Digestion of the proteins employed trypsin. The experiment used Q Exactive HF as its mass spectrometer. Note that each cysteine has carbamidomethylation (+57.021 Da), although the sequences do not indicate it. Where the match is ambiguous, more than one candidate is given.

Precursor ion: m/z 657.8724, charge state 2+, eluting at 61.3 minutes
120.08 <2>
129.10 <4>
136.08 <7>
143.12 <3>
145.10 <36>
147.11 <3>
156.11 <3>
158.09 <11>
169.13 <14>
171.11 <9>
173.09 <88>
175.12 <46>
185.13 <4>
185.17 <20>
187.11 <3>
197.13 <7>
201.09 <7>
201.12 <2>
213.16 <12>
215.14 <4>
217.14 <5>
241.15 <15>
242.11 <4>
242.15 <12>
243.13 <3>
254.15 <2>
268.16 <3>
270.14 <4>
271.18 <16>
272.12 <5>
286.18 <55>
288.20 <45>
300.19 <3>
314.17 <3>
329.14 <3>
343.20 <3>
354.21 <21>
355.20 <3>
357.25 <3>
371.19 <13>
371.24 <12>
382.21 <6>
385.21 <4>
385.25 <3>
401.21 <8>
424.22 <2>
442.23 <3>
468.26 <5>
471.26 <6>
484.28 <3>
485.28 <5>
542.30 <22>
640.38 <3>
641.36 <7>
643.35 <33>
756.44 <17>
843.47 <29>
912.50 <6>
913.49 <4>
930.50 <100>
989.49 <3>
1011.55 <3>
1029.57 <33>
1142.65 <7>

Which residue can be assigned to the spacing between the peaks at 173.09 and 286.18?
A difference of 113.09 is observed; it matches leucine or isoleucine (L/I), residue mass 113.08.

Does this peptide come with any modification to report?
No, there is none to report.

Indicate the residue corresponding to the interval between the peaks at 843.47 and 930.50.
A residue mass of 87.03, that of serine (S), matches the observed gap of 87.03.

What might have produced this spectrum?
  TALVSSLTGNPVR (99%)

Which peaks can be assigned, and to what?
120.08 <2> [?]
129.10 <4> [?]
136.08 <7> [?]
143.12 <3> [?]
145.10 <36> [a2+]
147.11 <3> [?]
156.11 <3> [?]
158.09 <11> [y1-NH3+]
169.13 <14> [internal-PV-CO]
171.11 <9> [?]
173.09 <88> [b2+]
175.12 <46> [y1+]
185.13 <4> [internal-AL]
185.17 <20> [internal-LV-CO]
187.11 <3> [internal-VS]
197.13 <7> [internal-PV]
201.09 <7> [?]
201.12 <2> [internal-SL]
213.16 <12> [internal-LV]
215.14 <4> [internal-LT]
217.14 <5> [?]
241.15 <15> [?]
242.11 <4> [?]
242.15 <12> [?]
243.13 <3> [?]
254.15 <2> [?]
268.16 <3> [b3-H2O+]
270.14 <4> [?]
271.18 <16> [?]
272.12 <5> [?]
286.18 <55> [b3+]
288.20 <45> [?]
300.19 <3> [internal-LVS]
314.17 <3> [?]
329.14 <3> [?]
343.20 <3> [?]
354.21 <21> [y3-NH3+]
355.20 <3> [?]
357.25 <3> [a4+]
371.19 <13> [?]
371.24 <12> [y3+]
382.21 <6> [?]
385.21 <4> [?]
385.25 <3> [b4+]
401.21 <8> [?]
424.22 <2> [?]
442.23 <3> [?]
468.26 <5> [y4-NH3+]
471.26 <6> [?]
484.28 <3> [?]
485.28 <5> [y4+]
542.30 <22> [y5+]
640.38 <3> [?]
641.36 <7> [?]
643.35 <33> [y6+]
756.44 <17> [y7+]
843.47 <29> [y8+]
912.50 <6> [y9-H2O+]
913.49 <4> [?]
930.50 <100> [y9+]
989.49 <3> [?]
1011.55 <3> [?]
1029.57 <33> [y10+]
1142.65 <7> [y11+]

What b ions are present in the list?
b2, b3 and b4.

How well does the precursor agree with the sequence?
We calculate m/z 657.8724, so the error is -0.1 ppm.